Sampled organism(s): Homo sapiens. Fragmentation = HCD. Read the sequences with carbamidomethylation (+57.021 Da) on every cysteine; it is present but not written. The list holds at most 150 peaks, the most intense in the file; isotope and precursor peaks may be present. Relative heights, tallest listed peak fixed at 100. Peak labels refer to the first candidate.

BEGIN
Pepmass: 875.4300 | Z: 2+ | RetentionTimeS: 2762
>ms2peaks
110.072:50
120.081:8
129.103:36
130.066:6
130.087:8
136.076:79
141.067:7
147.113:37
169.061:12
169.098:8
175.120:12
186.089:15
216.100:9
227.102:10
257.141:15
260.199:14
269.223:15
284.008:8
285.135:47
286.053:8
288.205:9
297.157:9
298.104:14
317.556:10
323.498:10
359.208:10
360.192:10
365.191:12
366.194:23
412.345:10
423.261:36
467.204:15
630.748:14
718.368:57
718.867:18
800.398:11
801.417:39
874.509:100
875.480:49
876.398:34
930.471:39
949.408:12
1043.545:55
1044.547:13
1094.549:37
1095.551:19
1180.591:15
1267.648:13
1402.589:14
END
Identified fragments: 147.113 is y1, 260.199 is y2, 423.261 is y3, 801.417 is y7, 930.471 is y8, 1043.545 is y9, 1180.591 is y10, 1267.648 is y11, 718.368 is y13^2, 186.089 is b2, 129.103 is y1-18, 130.087 is y1-17, 169.061 is b2-17, 298.104 is b3-17, 169.098 is int. PA, 216.100 is int. SAG, 227.102 is int. EP, 110.072 is immonium H, 136.076 is immonium Y, 718.867 is y13^2 isotope, 1044.547 is y9 isotope
Best hit: ANEPASHLESAGYYLK (confidence 0.99)
Elemental formula: C78H116N20O26
Monoisotopic mass: 1748.8370 Da
Cleavages seen: 10 of 15
Taxon: Homo sapiens